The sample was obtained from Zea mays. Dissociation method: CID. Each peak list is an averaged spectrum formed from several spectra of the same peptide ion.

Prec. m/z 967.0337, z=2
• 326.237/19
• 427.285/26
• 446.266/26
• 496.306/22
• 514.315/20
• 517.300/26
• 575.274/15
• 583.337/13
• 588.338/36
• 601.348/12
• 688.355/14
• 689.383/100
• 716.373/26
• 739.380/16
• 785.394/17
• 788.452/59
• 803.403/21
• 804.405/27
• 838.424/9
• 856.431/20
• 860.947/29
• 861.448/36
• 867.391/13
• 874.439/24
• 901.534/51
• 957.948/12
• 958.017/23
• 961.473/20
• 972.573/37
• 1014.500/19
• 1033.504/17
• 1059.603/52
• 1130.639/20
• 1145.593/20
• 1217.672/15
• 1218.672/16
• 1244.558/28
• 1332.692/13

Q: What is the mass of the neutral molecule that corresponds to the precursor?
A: 1932.053 Da, found by subtracting 1.00728 from the m/z and multiplying the difference by 2.

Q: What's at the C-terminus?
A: Residue: arginine (R).

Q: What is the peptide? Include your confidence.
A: LVLTSSDSASALVTAATVAR
ID confidence: 99%

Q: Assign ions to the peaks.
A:
y7 689.383
y8 788.452
y11 1059.603
y9 901.534
y10 972.573
y18++ isotope 861.448
y6 588.338
y18++ 860.947
y17++ 804.405
y4 446.266
y5 517.300
b7 716.373
b4 427.285
b9 874.439
p-H2O++ 958.017
b5-H2O 496.306
b8 803.403
b12 1145.593
b9-H2O 856.431
b5 514.315
b10 961.473
y12 1130.639
b3 326.237
b11-H2O 1014.500
b8-H2O 785.394
y13 isotope 1218.672
y13 1217.672
b6-H2O 583.337
y14 1332.692
b6 601.348

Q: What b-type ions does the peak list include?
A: b3, b4, b5, b6, b7, b8, b9, b10 and b12.

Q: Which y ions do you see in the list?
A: y4, y5, y6, y7, y8, y9, y10, y11, y12, y13, y14, y17 and y18.

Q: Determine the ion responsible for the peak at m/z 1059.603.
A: That's y11 at m/z 1059.603, in other words the last 11 residues (SALVTAATVAR), charge 1+.